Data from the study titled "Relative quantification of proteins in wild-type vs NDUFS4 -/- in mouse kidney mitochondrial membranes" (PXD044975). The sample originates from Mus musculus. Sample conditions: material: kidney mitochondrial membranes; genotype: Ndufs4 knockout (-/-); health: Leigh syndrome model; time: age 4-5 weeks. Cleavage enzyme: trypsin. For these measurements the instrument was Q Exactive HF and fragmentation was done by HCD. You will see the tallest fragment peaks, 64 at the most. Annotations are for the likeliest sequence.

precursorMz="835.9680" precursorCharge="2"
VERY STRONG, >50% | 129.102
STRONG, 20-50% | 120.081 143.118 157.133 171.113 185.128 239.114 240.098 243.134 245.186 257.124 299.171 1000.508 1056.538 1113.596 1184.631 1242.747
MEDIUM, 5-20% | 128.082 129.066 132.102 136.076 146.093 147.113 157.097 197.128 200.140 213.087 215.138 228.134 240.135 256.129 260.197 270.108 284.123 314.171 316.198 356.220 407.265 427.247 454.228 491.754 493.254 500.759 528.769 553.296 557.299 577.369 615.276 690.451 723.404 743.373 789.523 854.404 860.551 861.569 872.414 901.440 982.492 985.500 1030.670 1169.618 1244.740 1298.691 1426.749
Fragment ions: y1 (132.102), y2 (245.186), b7 (743.373), b9 (901.440), b10 (1000.508), b10++ (500.759), b11 (1113.596), b11++ (557.299), b12 (1184.631), b14 (1426.749), y3-H2O (356.220), b10-H2O (982.492), b10-H2O++ (491.754), Imm-F (120.081)
Likeliest peptide: KPPTFGDASVIALELL
Reliability: fairly high
Close rivals: n/a
Mods: none
Formula: C78H127N17O23
Matched intensity: 19%
Backbone bonds with an ion: 7 of 15
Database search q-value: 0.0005
Source protein: ATP synthase F(1) complex subunit gamma, mitochondrial (Atp5f1c, Q91VR2)
Position in protein: 159-174
Taxon: Mus musculus